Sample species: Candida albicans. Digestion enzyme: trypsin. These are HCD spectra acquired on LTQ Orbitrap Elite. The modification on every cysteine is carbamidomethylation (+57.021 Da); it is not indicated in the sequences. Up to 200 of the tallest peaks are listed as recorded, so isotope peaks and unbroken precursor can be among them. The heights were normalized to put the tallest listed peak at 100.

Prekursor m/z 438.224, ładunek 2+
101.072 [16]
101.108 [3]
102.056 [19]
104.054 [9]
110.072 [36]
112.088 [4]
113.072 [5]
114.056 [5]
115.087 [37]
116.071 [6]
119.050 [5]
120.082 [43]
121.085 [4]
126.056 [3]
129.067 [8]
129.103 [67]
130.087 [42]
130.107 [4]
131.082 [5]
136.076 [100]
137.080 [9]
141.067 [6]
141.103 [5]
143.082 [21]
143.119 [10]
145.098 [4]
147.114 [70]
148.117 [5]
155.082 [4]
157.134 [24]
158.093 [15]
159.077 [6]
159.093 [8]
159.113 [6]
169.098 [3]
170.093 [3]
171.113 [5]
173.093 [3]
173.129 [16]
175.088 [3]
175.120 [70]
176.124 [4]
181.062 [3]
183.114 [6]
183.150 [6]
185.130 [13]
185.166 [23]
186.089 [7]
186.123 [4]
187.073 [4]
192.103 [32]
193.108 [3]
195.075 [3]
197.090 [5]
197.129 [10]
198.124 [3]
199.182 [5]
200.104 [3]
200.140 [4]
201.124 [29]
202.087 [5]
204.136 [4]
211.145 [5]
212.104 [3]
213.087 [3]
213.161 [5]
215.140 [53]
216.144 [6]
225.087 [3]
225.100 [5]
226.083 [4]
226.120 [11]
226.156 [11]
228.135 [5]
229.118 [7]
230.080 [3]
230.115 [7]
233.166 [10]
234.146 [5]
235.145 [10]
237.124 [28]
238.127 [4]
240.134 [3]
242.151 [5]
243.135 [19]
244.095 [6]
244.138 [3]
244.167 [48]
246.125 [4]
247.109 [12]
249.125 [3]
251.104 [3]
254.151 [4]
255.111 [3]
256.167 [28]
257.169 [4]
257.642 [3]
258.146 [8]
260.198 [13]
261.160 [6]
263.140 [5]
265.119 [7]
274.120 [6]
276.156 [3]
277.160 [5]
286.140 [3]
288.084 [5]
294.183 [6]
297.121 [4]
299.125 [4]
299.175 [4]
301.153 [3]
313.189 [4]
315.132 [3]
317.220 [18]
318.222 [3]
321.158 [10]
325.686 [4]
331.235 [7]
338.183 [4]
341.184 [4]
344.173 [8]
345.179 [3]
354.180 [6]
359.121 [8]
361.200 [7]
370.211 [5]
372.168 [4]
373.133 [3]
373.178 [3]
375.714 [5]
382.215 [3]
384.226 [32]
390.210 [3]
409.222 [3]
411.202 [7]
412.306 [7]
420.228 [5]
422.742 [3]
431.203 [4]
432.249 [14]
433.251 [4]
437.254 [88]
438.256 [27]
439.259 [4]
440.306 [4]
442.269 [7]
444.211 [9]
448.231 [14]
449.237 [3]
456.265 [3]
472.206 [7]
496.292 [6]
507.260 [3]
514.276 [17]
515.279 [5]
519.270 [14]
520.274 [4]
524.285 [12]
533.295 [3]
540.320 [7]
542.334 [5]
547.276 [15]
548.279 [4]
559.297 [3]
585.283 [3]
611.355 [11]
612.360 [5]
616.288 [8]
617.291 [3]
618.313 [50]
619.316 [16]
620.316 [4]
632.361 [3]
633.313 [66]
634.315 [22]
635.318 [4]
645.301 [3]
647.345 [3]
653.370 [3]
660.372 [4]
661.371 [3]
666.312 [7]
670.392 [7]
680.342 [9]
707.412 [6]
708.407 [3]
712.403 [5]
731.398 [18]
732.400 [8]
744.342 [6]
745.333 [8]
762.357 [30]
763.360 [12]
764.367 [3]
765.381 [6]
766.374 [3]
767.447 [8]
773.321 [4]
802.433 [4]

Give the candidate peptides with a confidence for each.
LENASWR
Match confidence: very strong, 99%

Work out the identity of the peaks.
102.056 -> imm E, 112.088 -> imm R-NH3, 158.093 -> y1-NH3, 159.093 -> imm W, 175.120 -> y1, 176.124 -> y1 M+1, 215.140 -> a2, 216.144 -> a2 M+1, 243.135 -> b2, 244.138 -> b2 M+1, 297.121 -> int. ENA-H2O, 315.132 -> int. ENA, 344.173 -> y2-NH3, 345.179 -> y2-NH3 M+1, 361.200 -> y2, 431.203 -> y3-NH3, 448.231 -> y3, 449.237 -> y3 M+1, 519.270 -> y4, 520.274 -> y4 M+1, 616.288 -> y5-NH3, 617.291 -> y5-NH3 M+1, 633.313 -> y5, 634.315 -> y5 M+1, 635.318 -> y5 M+2, 744.342 -> y6-H2O, 745.333 -> y6-NH3, 762.357 -> y6, 763.360 -> y6 M+1, 764.367 -> y6 M+2
Probably co-isolated: AAIADDGLK (2+, m/z 437.24): 143.082 -> b2, 147.114 -> y1, 256.167 -> b3, 260.198 -> y2, 317.220 -> y3, 432.249 -> y4, 547.276 -> y5, 618.313 -> y6, 731.398 -> y7, 802.433 -> y8